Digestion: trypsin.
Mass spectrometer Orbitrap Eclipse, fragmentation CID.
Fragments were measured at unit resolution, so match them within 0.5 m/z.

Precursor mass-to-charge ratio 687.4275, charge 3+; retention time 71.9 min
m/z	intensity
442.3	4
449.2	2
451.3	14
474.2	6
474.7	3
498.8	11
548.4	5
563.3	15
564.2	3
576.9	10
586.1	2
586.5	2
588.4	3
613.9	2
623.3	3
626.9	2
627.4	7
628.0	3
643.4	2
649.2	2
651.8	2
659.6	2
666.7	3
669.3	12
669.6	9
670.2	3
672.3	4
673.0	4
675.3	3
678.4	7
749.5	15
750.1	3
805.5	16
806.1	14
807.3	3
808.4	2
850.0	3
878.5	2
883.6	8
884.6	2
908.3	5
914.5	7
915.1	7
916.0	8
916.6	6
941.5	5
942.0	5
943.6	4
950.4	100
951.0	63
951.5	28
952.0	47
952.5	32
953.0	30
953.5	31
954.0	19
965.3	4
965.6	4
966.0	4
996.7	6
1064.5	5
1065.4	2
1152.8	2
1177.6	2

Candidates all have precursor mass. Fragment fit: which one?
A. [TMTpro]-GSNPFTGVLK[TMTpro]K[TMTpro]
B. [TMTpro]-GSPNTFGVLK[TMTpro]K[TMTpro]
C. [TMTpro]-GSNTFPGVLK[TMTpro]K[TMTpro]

(A)

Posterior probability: 99%
Ions assigned: 805.5 = b10(2+), 749.5 = y8(2+), 563.3 = b3, 451.3 = y1, 498.8 = y3(2+), 576.9 = y5(2+), 883.6 = y2, 627.4 = y6(2+), 996.7 = y3, 1064.5 = b8, 908.3 = b6, 965.6 = b7, 564.2 = b3 M+1, 850.0 = y10(2+), 1177.6 = b9, 1152.8 = y5, 884.6 = y2 M+1, 449.2 = b2, 1065.4 = b8 M+1